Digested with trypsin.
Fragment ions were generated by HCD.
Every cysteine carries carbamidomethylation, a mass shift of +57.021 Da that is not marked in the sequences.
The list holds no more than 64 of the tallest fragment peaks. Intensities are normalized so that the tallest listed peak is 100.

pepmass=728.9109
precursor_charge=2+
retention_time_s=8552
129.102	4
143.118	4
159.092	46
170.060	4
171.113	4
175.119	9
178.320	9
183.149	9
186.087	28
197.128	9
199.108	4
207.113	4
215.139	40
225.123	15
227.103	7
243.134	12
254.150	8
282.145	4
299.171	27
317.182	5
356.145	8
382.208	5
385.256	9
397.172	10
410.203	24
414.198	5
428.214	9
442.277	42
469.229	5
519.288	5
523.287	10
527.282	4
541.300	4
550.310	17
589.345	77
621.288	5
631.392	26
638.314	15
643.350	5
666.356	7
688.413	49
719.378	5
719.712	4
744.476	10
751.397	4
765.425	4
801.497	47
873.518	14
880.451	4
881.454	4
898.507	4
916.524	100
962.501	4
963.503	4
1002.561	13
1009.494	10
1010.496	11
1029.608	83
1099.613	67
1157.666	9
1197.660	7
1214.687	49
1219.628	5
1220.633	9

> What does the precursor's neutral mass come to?
By the relation M = (m/z − 1.00728) × 2, M is 1455.807 Da.

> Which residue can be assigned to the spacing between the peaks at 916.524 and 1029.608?
It works out to 113.084, which fits leucine or isoleucine (L/I) (residue mass 113.084).

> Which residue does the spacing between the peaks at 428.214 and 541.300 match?
A difference of 113.086 is observed; it matches leucine or isoleucine (L/I), residue mass 113.084.

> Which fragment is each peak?
175.119,y1
186.087,internal GQ
215.139,a2
225.123,b2-H2O
243.134,b2
282.145,b3-H2O
299.171,internal LGQ
385.256,y3
410.203,b4-H2O
414.198,internal GQLD
428.214,b4
442.277,y4
523.287,b5-H2O
541.300,b5
589.345,y5
638.314,b6-H2O
688.413,y6
751.397,b7-H2O
801.497,y7
898.507,y8-H2O
916.524,y8
1029.608,y9
1157.666,y10
1197.660,y11-NH3
1214.687,y11

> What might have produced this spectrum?
ELGQLDLVFGPLR, near certain
Likely co-fragmented peptide: AVWPEELPLFVR, 2+, precursor 728.40. Ions: b2 171.113, y5 631.392, y6 744.476, y7 873.518, y8 1002.561, y9 1099.613